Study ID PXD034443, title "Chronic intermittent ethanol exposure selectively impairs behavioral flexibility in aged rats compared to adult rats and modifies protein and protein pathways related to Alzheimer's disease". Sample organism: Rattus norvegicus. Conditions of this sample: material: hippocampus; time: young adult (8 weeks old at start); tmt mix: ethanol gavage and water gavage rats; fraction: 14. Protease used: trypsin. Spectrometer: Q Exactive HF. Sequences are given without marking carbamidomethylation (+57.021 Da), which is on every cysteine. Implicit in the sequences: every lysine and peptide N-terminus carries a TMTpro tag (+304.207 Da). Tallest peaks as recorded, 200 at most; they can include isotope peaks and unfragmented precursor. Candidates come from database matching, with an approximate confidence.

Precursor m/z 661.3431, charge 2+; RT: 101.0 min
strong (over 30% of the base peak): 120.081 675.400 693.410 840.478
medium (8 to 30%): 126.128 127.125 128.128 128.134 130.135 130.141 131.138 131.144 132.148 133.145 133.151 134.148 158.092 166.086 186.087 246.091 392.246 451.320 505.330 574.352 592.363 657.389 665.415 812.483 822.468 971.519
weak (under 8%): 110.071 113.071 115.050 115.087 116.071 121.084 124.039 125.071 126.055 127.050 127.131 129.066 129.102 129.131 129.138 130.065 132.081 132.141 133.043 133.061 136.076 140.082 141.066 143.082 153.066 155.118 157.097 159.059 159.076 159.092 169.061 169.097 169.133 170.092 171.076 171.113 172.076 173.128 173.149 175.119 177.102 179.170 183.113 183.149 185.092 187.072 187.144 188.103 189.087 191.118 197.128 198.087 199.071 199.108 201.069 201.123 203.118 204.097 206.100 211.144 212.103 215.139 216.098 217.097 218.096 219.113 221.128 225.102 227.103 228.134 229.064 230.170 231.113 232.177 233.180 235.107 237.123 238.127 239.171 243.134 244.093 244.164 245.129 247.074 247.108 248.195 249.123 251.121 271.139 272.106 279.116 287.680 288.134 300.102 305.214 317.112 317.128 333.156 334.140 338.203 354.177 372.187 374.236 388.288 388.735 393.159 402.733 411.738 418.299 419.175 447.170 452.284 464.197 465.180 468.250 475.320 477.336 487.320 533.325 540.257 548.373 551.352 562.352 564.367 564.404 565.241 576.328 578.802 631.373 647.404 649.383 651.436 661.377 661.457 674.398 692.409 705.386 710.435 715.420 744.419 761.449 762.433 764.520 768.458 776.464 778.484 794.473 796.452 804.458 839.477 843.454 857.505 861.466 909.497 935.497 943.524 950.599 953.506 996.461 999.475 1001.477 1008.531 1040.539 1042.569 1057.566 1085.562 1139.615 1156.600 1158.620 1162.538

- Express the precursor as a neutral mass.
  Result 1320.672 Da; calc: (m/z − 1.00728) × 2.

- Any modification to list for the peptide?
  No modification to report.

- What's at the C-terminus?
  It is phenylalanine (F).

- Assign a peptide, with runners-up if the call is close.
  {"SLSTFMNAF": "secure"}

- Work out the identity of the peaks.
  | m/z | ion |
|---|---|
| 120.081 | F immonium |
| 693.410 | b4 |
| 840.478 | b5 |
| 675.400 | b4-H2O |
| 822.468 | b5-H2O |
| 592.363 | b3 |
| 812.483 | a5 |
| 505.330 | b2 |
| 971.519 | b6 |
| 392.246 | b1 |
| 574.352 | b3-H2O |
| 158.092 | int NA-CO |
| 166.086 | y1 |
| 246.091 | int MN |
| 186.087 | int NA |
| 127.125 | reporter ion |
| 133.145 | reporter ion |
| 130.141 | reporter ion |
| 130.135 | reporter ion |
| 131.138 | reporter ion |
| 133.151 | reporter ion |
| 126.128 | reporter ion |
| 128.128 | reporter ion |
| 665.415 | a4 |
| 131.144 | reporter ion |
| 128.134 | reporter ion |
| 132.148 | reporter ion |
| 134.148 | reporter ion |
| 127.131 | reporter ion |
| 129.138 | reporter ion |
| 132.141 | reporter ion |
| 237.123 | y2 |
| 129.131 | reporter ion |
| 251.121 | int FM-CO |
| 1085.562 | b7 |
| 305.214 | tag ion |
| 317.128 | int MNA |
| 221.128 | int TF-CO |
| 477.336 | a2 |
| 943.524 | a6 |
| 279.116 | int FM |
| 487.320 | b2-H2O |
| 334.140 | y3-NH3 |
| 564.367 | a3 |
| 121.084 | F immonium M+1 |
| 393.159 | int FMN |
| 249.123 | int TF |
| 465.180 | y4-NH3 |
| 464.197 | y4-H2O |
| 333.156 | y3-H2O |
| 218.096 | int MN-CO |
| 171.076 | int ST-H2O |
| 1057.566 | a7 |
| 201.123 | int LS |
| 231.113 | int TF-H2O |
| 953.506 | b6-H2O |
| 189.087 | int ST |
| 173.128 | int LS-CO |
| 1156.600 | b8 |
| 183.113 | int LS-H2O |
| 219.113 | y2-H2O |
| 238.127 | y2 M+1 |

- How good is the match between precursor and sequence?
  The error is +0.6 ppm relative to the theoretical m/z of 661.3427.